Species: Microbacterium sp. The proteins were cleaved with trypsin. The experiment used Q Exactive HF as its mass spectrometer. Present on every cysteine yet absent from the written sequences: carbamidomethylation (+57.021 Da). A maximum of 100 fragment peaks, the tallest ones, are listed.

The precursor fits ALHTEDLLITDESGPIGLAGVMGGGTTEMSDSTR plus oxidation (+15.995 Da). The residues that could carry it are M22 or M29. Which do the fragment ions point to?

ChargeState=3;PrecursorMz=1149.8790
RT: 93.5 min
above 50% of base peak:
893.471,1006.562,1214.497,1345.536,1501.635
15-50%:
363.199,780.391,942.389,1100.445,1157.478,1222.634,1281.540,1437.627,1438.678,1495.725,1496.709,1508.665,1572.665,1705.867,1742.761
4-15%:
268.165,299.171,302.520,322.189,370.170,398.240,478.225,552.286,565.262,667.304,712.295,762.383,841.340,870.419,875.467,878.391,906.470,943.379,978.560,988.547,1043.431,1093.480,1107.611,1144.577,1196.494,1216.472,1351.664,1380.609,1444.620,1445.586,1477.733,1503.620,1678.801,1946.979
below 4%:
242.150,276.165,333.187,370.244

M29 carries the modification: ALHTEDLLITDESGPIGLAGVMGGGTTEM[Oxidation]SDSTR. When tested against y10 at 1100.445, y11 at 1157.478 and y12 at 1214.497, the placement at M29 holds and the placement at M22 does not.

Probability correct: 0.99
Peak assignments: 242.15: internal GLA, 268.17: internal GPI, 276.17: y2, 299.17: internal GLAG, 322.19: b3, 363.20: y3, 478.23: y4, 552.29: b5, 565.26: y5, 667.30: b6, 712.30: y6, 762.38: b7-H2O, 780.39: b7, 841.34: y7, 875.47: b8-H2O, 878.39: y8-CH4SO, 893.47: b8, 942.39: y8, 978.56: a9, 988.55: b9-H2O, 1006.56: b9, 1043.43: y9, 1093.48: y11-CH4SO, 1100.45: y10, 1107.61: b10, 1157.48: y11, 1196.49: y12-H2O, 1214.50: y12, 1222.63: b11, 1281.54: y13-CH4SO, 1345.54: y13, 1351.66: b12, 1380.61: y14-CH4SO, 1437.63: y15-CH4SO, 1444.62: y14, 1477.73: b14-H2O, 1495.73: b14, 1501.64: y15, 1508.67: y16-CH4SO, 1572.67: y16, 1705.87: b16, 1742.76: y18, 1946.98: b19